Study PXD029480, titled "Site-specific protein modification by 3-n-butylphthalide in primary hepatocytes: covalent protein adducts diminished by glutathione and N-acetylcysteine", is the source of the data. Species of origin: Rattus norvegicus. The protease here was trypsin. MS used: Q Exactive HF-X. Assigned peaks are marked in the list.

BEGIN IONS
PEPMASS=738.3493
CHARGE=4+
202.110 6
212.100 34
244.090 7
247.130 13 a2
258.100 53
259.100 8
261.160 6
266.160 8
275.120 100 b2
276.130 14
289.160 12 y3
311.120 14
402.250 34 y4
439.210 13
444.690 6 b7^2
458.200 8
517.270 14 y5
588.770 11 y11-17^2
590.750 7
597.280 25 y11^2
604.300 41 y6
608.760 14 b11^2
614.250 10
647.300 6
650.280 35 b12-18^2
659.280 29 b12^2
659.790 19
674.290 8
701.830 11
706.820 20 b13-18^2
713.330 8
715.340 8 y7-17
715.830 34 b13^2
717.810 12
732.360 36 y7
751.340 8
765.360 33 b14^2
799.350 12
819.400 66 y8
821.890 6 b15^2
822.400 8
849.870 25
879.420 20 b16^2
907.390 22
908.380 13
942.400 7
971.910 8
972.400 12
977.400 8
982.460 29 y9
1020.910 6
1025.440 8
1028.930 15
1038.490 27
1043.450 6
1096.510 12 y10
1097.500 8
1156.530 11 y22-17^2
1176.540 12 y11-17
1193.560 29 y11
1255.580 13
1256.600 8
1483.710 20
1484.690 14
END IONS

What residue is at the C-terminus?
Residue: arginine (R).

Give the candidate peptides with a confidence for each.
HHPYSEHVGGDTLVLDPNYSQSDLGGR
Certainty: very strong

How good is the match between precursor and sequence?
The mass error is +1.3 ppm, as the calculated m/z is 738.3483.

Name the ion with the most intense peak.
The ion observed at m/z 275.120 is b2. It represents the first 2 residues (HH), charge 1+.

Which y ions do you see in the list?
y3, y4, y5, y6, y7, y8, y9, y10 and y11.

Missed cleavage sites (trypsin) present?
No missed cleavages.